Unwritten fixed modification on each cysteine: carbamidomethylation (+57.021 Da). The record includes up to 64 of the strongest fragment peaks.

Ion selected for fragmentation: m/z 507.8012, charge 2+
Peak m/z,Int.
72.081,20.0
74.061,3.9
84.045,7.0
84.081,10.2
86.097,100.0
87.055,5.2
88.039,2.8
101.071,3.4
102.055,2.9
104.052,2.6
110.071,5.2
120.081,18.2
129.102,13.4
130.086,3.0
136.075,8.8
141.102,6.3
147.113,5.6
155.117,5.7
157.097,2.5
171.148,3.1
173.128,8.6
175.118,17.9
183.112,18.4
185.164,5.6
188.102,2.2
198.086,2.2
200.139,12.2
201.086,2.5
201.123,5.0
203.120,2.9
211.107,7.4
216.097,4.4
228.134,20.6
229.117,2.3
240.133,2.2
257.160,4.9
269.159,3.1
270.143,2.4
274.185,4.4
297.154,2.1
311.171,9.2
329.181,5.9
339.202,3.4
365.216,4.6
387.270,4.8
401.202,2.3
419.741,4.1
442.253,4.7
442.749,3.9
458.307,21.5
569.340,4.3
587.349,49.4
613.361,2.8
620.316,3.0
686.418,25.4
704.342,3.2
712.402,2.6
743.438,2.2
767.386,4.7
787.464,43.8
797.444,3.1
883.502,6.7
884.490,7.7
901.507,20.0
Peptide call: INTVEALVR (confidence 99%)
Formula: C44H79N13O14
Calculated mass: 1013.5869 Da
Mass error: +0.9 ppm
Intensity explained: 74%
Bonds covered: 8 of 8
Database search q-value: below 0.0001
Peaks accounted for: 72.081 imm V, 74.061 imm T, 84.045 imm E-H2O, 86.097 imm L/I, 87.055 imm N, 102.055 imm E, 173.128 internal TV-CO, 175.118 y1, 183.112 internal TV-H2O, 188.102 internal NT-CO, 198.086 internal NT-H2O, 200.139 a2, 201.086 internal EA, 201.123 internal TV, 211.107 b2-NH3, 216.097 internal NT, 228.134 b2, 229.117 internal VE, 257.160 y2-NH3, 274.185 y2, 311.171 b3-H2O, 329.181 b3, 387.270 y3, 401.202 internal TVEA, 442.253 y8-H2O++, 458.307 y4, 569.340 y5-H2O, 587.349 y5, 686.418 y6, 787.464 y7, 883.502 y8-H2O, 901.507 y8

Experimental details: Sampled organism(s): Mytilus edulis. The protease used was trypsin. The measurements were made on Q Exactive.